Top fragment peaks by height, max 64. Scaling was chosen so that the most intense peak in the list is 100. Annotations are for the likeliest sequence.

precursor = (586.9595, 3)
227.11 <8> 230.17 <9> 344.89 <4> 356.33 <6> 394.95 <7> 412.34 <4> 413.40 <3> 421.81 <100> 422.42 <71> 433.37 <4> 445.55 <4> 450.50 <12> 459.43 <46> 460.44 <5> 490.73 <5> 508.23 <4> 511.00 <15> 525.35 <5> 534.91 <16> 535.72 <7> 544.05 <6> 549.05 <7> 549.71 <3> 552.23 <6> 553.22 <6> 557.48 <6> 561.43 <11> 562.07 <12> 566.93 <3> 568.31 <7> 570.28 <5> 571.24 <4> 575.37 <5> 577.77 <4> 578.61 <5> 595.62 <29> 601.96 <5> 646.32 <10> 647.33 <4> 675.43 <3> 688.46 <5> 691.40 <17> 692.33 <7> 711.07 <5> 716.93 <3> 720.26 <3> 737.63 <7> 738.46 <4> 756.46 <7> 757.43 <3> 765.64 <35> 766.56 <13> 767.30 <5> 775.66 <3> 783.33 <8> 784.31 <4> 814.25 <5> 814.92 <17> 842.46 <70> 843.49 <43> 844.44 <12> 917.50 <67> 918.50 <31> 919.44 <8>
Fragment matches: 646.32 is y5, 842.46 is y7 +PV, 421.81 is y7(2+), 534.91 is y9(2+) +PE, 716.93 is y12(2+) +TK(+6.02)E, 765.64 is y13(2+) +P, 511.00 is y13(3+), 230.17 is b3 +GGD, 691.40 is b7, 917.50 is b9 +PE, 459.43 is b9(2+), 557.48 is b11(2+) +PV, 675.43 is b13(2+) +VH, 450.50 is b9-H2O(2+), 647.33 is y5 13C, 692.33 is b7 13C, 843.49 is y7 13C, 918.50 is b9 13C
Best hit: GGDPTK(+6.02)EPEPVVHYDI (99%)
Elemental formula: C72[13C]6H117N19O27; Calculated mass: 1757.8568 Da; Matched intensity: 57%; Backbone bonds with an ion: 6 of 15; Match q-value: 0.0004; Precursor neutral mass: 1757.857 Da; Order not shown by the fragments: G1-D3, T5-E7, P8-E9, P10-V11, V12-H13, Y14-I16

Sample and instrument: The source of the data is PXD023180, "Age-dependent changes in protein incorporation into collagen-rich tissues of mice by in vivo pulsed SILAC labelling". Sample: Mus musculus. Experimental condition: treatment: pulsed SILAC heavy lysine diet. Proteolytic enzyme: trypsin. Fragmentation was carried out by CID. Expect fragment mass errors of up to 0.5 m/z.